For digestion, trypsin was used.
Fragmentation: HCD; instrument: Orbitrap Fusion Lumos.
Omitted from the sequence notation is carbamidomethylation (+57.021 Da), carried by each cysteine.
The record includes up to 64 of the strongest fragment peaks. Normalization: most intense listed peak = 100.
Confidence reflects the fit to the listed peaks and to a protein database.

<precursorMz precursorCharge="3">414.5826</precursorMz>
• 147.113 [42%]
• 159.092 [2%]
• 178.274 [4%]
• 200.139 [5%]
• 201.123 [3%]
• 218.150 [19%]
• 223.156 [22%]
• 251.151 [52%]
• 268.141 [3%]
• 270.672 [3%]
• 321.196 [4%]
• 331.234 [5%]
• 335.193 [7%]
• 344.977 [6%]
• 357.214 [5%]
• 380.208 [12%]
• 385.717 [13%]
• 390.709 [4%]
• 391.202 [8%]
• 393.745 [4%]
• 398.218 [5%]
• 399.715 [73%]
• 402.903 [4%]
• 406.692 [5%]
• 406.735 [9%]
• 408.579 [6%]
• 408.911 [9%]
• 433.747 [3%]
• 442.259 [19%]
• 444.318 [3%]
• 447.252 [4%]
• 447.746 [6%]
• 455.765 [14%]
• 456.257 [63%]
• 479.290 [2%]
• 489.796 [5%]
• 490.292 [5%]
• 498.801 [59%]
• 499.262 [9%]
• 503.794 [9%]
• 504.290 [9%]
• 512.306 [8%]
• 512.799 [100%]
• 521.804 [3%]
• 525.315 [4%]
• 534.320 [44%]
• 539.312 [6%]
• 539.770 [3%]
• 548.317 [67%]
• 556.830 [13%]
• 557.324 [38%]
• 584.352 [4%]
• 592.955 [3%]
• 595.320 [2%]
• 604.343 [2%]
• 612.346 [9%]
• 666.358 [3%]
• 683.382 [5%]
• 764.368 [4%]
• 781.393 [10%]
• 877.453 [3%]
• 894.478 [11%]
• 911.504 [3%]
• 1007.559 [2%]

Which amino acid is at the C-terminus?
K, lysine.

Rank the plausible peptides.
{"QRVREEILAK": "99%"}

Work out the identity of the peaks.
y1 147.113
y2 218.150
y3 331.234
y4 444.318
y8²⁺ 479.290
b4²⁺ 270.672
b5²⁺ 335.193
b6²⁺ 399.715
b7 911.504
b7²⁺ 456.257
b8²⁺ 512.799
b9²⁺ 548.317
y2-H2O 200.139
y2-NH3 201.123
b2-NH3 268.141
b6-NH3 781.393
b6-H2O²⁺ 390.709
b6-NH3²⁺ 391.202
b7-NH3 894.478
b7-H2O²⁺ 447.252
b7-NH3²⁺ 447.746
b8-NH3 1007.559
b8-H2O²⁺ 503.794
b8-NH3²⁺ 504.290
b9-H2O²⁺ 539.312
precursor-H2O³⁺ 408.579
precursor-NH3³⁺ 408.911

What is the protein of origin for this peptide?
5'-3' exoribonuclease 2 (XRN2, Q9H0D6, Homo sapiens), residues 133 to 142; the same sequence is also encoded elsewhere (other genes: 1).